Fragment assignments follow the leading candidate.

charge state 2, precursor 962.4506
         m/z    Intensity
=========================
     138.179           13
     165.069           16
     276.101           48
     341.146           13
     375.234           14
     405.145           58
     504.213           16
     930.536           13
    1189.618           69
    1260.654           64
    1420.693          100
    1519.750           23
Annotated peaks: 1420.693 (y14), 1189.618 (y12), 1260.654 (y13), 405.145 (b3), 276.101 (b2), 1519.750 (y15), 504.213 (b4), 375.234 (y3), 341.146 (b3-CH4SO), 930.536 (y9)
Best hit: M[Oxidation]QEVC[Carbamidomethyl]AGSDSNVLAASLR
Estimated confidence: probable
Chemical formula: C76H130N24O30S2
Mass error: +2.1 ppm
Share of listed intensity explained: 94%
Bonds covered: 7 of 17
Observed mass: 1922.887 Da

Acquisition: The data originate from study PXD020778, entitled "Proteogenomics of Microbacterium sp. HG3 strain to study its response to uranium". The sample was taken from Microbacterium sp. The sample: strain: HG3. Peptides were generated by digestion with trypsin. Instrument: Q Exactive HF.